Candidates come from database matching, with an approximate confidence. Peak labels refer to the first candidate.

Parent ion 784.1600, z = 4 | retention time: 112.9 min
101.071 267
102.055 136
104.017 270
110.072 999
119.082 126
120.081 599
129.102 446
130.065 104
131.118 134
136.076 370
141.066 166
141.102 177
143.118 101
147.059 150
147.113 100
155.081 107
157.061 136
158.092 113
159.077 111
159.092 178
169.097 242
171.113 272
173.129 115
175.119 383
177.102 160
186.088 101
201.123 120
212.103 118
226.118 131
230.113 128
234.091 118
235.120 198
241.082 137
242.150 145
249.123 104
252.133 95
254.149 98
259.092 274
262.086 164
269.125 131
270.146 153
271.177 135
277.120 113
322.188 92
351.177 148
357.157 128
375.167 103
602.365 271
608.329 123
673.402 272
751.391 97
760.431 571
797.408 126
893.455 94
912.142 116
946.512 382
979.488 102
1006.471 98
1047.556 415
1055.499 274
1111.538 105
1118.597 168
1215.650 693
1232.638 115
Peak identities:
- y1, 175.119
- y6, 602.365
- y7, 673.402
- y8, 760.431
- y9, 946.512
- y10, 1047.556
- y11, 1118.597
- y12, 1215.650
- y12^2, 608.329
- y16^2, 797.408
- b2, 171.113
- y1-17, 158.092
- b3-18, 254.149
- a2, 143.118
- internal-GT-18, 141.066
- internal-PA-28, 141.102
- internal-PG, 155.081
- internal-GT, 159.077
- internal-PA, 169.097
- internal-IS-28, 173.129
- internal-QG, 186.088
- internal-IS, 201.123
- internal-TQ-18, 212.103
- internal-PQ, 226.118
- internal-TQ, 230.113
- internal-HP, 235.120
- internal-QL, 242.150
- internal-PAT-18, 252.133
- internal-PAT, 270.146
- internal-TWS-18, 357.157
- internal-TWS, 375.167
- immonium Q, 101.071
- immonium H, 110.072
- immonium F, 120.081
- immonium W, 159.092
Peptide call: IGTQGNVNFGGRPQLPGSHPATWSAGGIISR picked at isotope +1
Match confidence: 0.85
Competing matches: none of these (0.15)
Modified residues: none
Explained intensity: 65%
Source protein: Tyrosine-protein kinase SYK (SYK, P43405)
Protein positions: 262-292
Neutral mass: 3132.611 Da (M+1 peak)
Order not shown by the fragments: I1-G2, T3-L15, P16-H19, G26-S30

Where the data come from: The sample material stems from Homo sapiens. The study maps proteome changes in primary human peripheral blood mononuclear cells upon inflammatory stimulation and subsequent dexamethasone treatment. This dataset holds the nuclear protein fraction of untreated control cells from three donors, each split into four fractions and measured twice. The sample: material: peripheral blood mononuclear cells; treatment: untreated control; extract: nuclear proteins; method: Q Exactive LC-MS/MS. Proteins were digested with trypsin. Frag. method: HCD.